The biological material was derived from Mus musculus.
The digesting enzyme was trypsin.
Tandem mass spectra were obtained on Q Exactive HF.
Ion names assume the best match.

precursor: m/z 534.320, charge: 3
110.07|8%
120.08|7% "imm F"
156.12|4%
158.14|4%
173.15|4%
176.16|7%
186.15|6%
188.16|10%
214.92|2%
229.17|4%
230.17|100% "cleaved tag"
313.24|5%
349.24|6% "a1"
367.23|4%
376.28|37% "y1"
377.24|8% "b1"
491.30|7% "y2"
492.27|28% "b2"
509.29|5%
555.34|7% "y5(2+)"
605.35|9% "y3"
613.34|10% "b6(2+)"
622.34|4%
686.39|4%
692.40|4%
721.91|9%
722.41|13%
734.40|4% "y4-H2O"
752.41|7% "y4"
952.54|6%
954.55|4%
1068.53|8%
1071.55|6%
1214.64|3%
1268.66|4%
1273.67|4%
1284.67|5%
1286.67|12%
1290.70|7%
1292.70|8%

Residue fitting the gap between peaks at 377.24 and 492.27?
Between the peaks lies a gap of 115.03, matching aspartate (D), for which the residue mass is 115.03.

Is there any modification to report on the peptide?
Yes, specifically a TMT 6/10/11-plex tag on the N-terminus, a TMT 6/10/11-plex tag on K3 and a TMT 6/10/11-plex tag on K7.

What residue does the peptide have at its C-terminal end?
Lysine, written K.

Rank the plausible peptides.
(tmt)-FDK(tmt)FNDK(tmt), 0.90

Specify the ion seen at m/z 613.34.
The peak at m/z 613.34 belongs to b6(2+), i.e. the first 6 residues (FDKFND), charge 2+.